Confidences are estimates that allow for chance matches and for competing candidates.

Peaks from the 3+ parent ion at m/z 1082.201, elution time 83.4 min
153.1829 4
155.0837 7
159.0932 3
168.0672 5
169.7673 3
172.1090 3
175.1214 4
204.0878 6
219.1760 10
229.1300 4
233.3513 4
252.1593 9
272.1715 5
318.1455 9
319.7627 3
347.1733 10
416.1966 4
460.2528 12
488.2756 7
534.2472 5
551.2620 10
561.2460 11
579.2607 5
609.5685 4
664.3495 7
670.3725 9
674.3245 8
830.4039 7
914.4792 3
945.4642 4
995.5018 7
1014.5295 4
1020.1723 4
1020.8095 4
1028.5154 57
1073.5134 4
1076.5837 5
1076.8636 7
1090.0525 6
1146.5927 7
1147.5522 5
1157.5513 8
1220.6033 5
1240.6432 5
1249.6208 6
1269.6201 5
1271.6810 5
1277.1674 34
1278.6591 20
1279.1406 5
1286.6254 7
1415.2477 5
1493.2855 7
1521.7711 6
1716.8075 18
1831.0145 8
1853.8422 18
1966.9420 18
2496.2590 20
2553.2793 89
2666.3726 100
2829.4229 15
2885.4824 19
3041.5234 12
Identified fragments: y1+ 175.1214, y2+ 272.1715, y6+ 670.3725, y7+ 830.4039, y9+ 1028.5154, y10+ 1157.5513, y15+ 1716.8075, y16+ 1853.8422, y17+ 1966.9420, y19++ 1090.0525, y20++ 1146.5927, y22+ 2496.2590, y23+ 2553.2793, y23++ 1277.1674, y24+ 2666.3726, y25+ 2829.4229, b5+ 416.1966, b6+ 579.2607, b6-H2O+ 561.2460, b7-H2O+ 674.3245, b18-NH3++ 914.4792, b24-H2O++ 1279.1406, a6+ 551.2620, internal-GP 155.0837, internal-PGY 318.1455
First choice: GFGPGYLGGFLLVLHSQTDQEPTC[Carbamidomethyl]PLGMPR (fairly high, 90%)
Mods: carbamidomethylation on C24 | Chemical formula: C146H222N38O42S2 | Cleavages seen: 15 of 29 | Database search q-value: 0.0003 | Protein: Collagen alpha-4(IV) chain (COL4A4, P53420) | Location: 1457-1486 | Organism: Homo sapiens

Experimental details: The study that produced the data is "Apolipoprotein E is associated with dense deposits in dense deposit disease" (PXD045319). Origin (species): Homo sapiens. Experimental condition: material: laser-microdissected glomeruli (FFPE kidney biopsy); clinical group: C3 glomerulonephritis. The protease here was trypsin.